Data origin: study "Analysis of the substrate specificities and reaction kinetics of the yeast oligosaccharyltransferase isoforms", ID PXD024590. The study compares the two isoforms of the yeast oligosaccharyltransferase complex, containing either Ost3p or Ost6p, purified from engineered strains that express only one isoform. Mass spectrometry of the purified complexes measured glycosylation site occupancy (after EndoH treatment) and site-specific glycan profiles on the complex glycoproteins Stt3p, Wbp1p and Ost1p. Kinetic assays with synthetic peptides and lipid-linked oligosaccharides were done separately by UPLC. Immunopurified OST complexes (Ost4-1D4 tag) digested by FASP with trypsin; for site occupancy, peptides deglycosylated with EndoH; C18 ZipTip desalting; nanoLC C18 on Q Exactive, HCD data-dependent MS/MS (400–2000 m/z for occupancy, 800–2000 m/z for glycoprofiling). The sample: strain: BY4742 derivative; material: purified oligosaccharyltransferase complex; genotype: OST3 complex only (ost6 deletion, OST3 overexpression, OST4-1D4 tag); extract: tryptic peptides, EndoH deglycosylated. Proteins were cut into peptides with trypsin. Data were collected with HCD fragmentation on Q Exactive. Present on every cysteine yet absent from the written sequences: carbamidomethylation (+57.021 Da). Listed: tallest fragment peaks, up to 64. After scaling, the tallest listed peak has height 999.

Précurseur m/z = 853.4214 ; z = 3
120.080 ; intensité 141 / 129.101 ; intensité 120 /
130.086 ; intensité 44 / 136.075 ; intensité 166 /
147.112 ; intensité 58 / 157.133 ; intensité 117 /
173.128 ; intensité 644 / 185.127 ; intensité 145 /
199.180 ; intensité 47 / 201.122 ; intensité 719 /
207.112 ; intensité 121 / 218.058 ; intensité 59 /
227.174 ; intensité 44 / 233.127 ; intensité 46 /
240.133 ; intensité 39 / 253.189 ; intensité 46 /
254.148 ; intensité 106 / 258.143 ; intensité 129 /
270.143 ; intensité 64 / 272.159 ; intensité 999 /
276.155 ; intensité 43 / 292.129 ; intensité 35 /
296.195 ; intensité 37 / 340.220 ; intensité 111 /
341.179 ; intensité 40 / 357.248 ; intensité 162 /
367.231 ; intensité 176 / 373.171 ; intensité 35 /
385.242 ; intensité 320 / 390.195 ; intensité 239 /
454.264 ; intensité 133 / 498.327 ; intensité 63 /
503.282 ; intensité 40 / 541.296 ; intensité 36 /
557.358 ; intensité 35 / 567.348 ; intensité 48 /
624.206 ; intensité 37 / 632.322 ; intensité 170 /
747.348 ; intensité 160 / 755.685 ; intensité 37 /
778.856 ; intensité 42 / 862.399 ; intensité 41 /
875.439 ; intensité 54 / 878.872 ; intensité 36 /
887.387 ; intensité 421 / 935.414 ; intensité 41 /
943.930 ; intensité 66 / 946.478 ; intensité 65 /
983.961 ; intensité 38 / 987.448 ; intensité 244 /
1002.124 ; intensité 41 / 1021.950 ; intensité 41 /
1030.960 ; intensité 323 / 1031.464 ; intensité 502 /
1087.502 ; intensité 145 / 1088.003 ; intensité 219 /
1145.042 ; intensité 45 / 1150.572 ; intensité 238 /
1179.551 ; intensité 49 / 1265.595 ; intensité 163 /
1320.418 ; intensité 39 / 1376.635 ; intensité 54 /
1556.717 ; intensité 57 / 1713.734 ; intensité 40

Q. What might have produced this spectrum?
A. SLALLSSLGCYQDGFAKDEINEK 99%

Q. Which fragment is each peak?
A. 272.159: b3+ | 201.122: b2+ | 173.128: a2+ | 1031.464: y18++ isotope | 887.387: y15++ | 1030.960: y18++ | 385.242: b4+ | 987.448: y17++ | 390.195: y3+ | 1150.572: y10+ | 1088.003: y19++ isotope | 367.231: b4-H2O+ | 632.322: y5+ | 136.075: imm(Y) | 1265.595: y11+ | 357.248: a4+ | 747.348: y6+ | 185.127: internal-LA | 1087.502: y19++ | 120.080: imm(F) | 258.143: y2-H2O+ | 129.101: y1-H2O+ | 157.133: internal-LA-CO | 254.148: b3-H2O+ | 943.930: y16++ | 946.478: y8+ | 498.327: b5+ | 218.058: internal-GC | 147.112: y1+ | 1556.717: y13+ | 1376.635: y12-NH3+ | 875.439: y7+ | 567.348: b6-H2O+ | 199.180: internal-LL-CO | 130.086: y1-NH3+ | 227.174: internal-LL | 276.155: y2+ | 778.856: y13++ | 1021.950: y18-H2O++ | 935.414: y16-NH3++ | 503.282: y4+ | 878.872: y15-NH3++ | 373.171: y3-NH3+ | 292.129: internal-YQ